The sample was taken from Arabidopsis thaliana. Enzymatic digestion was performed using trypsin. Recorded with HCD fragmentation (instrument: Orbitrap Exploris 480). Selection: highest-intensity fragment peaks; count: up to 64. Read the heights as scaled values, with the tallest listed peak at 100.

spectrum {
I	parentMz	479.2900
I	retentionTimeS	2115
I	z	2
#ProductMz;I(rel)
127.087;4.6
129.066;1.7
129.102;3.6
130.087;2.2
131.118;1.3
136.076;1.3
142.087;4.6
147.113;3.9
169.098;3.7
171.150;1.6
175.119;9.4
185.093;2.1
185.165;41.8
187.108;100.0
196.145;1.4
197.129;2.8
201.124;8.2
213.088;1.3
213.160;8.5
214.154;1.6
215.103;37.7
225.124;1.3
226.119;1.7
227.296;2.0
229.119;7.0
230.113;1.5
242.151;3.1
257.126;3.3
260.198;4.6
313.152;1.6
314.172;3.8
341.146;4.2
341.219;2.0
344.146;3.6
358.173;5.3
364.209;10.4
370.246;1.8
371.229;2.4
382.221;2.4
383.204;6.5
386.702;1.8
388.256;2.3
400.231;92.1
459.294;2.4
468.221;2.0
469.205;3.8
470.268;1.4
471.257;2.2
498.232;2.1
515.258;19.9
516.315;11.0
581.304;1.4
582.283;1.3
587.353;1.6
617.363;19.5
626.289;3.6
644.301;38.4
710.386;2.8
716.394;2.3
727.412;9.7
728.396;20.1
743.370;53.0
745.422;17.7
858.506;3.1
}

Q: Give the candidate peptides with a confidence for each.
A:
* VIQTGAQLK (high)

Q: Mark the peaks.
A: y1 at 147.113; y2 at 260.198; y3 at 388.256; y4 at 459.294; y5 at 516.315; y6 at 617.363; y7 at 745.422; y8 at 858.506; b2 at 213.160; b3 at 341.219; y1-H2O at 129.102; y1-NH3 at 130.087; y3-H2O at 370.246; y3-NH3 at 371.229; y7-H2O at 727.412; y7-NH3 at 728.396; y7-H2O^2+ at 364.209; a2 at 185.165; int TGA at 230.113; int GAQ at 257.126; int QTGA at 358.173

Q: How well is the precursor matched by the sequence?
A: Calculation gives m/z 479.2900, hence an error of 0.0 ppm.

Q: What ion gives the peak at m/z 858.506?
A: The ion y8 accounts for m/z 858.506: the last 8 residues (IQTGAQLK), charge 1+.

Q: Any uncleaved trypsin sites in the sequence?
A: Zero.

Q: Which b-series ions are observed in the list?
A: b2 and b3.